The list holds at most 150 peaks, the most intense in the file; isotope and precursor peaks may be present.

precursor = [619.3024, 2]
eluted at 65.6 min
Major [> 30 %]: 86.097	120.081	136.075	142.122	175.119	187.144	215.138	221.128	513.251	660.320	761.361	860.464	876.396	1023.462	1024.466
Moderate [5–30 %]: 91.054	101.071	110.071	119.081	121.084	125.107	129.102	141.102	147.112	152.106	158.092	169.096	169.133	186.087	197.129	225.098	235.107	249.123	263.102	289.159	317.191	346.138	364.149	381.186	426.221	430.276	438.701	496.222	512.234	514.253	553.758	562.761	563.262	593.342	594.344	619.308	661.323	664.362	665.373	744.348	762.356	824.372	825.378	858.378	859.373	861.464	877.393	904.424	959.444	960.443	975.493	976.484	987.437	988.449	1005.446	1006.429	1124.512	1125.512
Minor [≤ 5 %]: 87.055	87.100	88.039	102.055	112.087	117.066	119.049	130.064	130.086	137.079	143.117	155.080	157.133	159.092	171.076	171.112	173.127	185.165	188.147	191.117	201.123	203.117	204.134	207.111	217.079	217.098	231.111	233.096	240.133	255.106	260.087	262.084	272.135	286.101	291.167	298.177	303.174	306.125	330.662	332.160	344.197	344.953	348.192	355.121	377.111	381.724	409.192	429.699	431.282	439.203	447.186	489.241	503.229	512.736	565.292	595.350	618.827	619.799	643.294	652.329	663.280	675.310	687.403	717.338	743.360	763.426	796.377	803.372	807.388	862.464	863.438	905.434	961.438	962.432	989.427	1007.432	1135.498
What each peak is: 120.081 [immonium F], 86.097 [immonium L/I], 876.396 [y7], 1023.462 [y8], 761.361 [y6], 513.251 [y4], 660.320 [y5], 187.144 [a2], 221.128 [TF-CO internal], 1024.466 [y8 13C], 175.119 [y1], 215.138 [b2], 877.393 [y7 13C], 1124.512 [y9], 110.071 [immonium H], 426.221 [y3], 512.234 [y8^2+], 859.373 [y7-NH3], 197.129 [b2-H2O], 364.149 [TFD internal], 661.323 [y5 13C], 263.102 [FD internal], 289.159 [y2], 249.123 [TF internal], 562.761 [y9^2+], 438.701 [y7^2+], 514.253 [y4 13C], 1006.429 [y8-NH3], 858.378 [y7-H2O], 381.186 [y6^2+], 744.348 [y6-NH3], 563.262 [y9^2+ 13C], 1125.512 [y9 13C], 235.107 [FS internal], 158.092 [y1-NH3], 346.138 [TFD-H2O internal], 121.084 [immonium F 13C], 1005.446 [y8-H2O], 225.098 [SH internal], 496.222 [y4-NH3], 553.758 [y9-H2O^2+], 87.100 [immonium L/I 13C], 503.229 [y8-H2O^2+], 330.662 [y5^2+], 512.736 [y8^2+ 13C], 409.192 [y3-NH3], 439.203 [y7^2+ 13C], 429.699 [y7-H2O^2+], 88.039 [immonium D], 344.197 [b3-H2O], 1007.432 [y8-NH3 13C], 643.294 [y5-NH3], 217.079 [DT internal], 743.360 [y6-H2O], 188.147 [a2 13C], 87.055 [immonium N], 112.087 [immonium R-NH3], 272.135 [y2-NH3], 217.098 [FS-H2O internal], 207.111 [FS-CO internal], 231.111 [TF-H2O internal]
Hits:
* LTFDTFSHNR 99%
Modified residues: none
Calculated monoisotopic mass: 1236.5887 Da
Explained intensity: 63%
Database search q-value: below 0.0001
Stretches of unproven order: none

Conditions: The sample comes from Mytilus edulis. Sample details: material: digestive gland mitochondria; extract: phosphoprotein enrichment; treatment: normoxic control. Protein digestion was performed with trypsin. Instrument: Q Exactive.